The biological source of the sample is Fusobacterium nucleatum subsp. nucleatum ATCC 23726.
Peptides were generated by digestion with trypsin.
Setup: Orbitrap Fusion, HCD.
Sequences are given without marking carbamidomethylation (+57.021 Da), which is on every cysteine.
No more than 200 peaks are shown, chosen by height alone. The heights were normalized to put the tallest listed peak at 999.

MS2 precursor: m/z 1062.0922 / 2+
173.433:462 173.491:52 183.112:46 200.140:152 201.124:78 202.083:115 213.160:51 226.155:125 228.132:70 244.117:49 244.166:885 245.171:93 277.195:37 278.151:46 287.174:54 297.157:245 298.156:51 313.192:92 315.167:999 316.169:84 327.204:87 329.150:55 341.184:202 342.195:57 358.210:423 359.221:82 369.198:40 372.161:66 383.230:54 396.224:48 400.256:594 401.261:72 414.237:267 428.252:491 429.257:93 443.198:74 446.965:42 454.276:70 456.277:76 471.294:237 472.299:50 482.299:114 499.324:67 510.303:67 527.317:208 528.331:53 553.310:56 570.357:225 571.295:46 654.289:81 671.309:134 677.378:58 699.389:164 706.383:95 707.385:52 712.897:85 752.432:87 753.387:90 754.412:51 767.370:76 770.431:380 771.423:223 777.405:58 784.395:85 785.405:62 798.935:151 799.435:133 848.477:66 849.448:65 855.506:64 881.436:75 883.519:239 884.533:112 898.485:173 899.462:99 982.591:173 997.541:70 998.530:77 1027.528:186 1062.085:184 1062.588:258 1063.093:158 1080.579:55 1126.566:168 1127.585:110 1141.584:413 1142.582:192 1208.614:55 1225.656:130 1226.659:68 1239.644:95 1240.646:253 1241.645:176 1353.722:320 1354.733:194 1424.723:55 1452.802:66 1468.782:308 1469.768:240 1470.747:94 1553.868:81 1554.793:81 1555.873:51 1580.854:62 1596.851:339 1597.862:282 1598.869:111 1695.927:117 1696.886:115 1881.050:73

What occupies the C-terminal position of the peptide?
Lysine, written K.

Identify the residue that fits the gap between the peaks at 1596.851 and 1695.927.
The peaks are 99.076 apart, matching valine (V) with residue mass 99.068.

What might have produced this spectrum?
ISNIVKDLVNEQAEVLNPK
ID confidence: 99%

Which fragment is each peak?
183.112 -> b2-H2O, 200.140 -> int NI-CO, 201.124 -> b2, 202.083 -> int SN, 213.160 -> int IV, 226.155 -> y2-H2O, 228.132 -> int NI, 244.166 -> y2, 245.171 -> y2 M+1, 287.174 -> a3, 297.157 -> b3-H2O, 315.167 -> b3, 316.169 -> b3 M+1, 327.204 -> int NIV, 341.184 -> y3-NH3, 358.210 -> y3, 400.256 -> a4, 401.261 -> a4 M+1, 414.237 -> int SNIV, 428.252 -> b4, 429.257 -> b4 M+1, 471.294 -> y4, 472.299 -> y4 M+1, 499.324 -> a5, 527.317 -> b5, 570.357 -> y5, 571.295 -> y10 2+, 677.378 -> b12 2+, 712.897 -> b13 2+, 752.432 -> b7-H2O, 770.431 -> b7, 777.405 -> b14 2+, 798.935 -> y14 2+, 799.435 -> y14 2+ M+1, 848.477 -> y15 2+, 883.519 -> b8, 898.485 -> y8, 982.591 -> b9, 1027.528 -> y9, 1062.085 -> precursor 2+, 1062.588 -> precursor 2+ M+1, 1063.093 -> precursor 2+ M+2, 1141.584 -> y10, 1142.582 -> y10 M+1, 1225.656 -> b11, 1226.659 -> b11 M+1, 1240.646 -> y11, 1241.645 -> y11 M+1, 1353.722 -> b12, 1354.733 -> b12 M+1, 1468.782 -> y13, 1596.851 -> y14, 1597.862 -> y14 M+1, 1598.869 -> y14 M+2, 1695.927 -> y15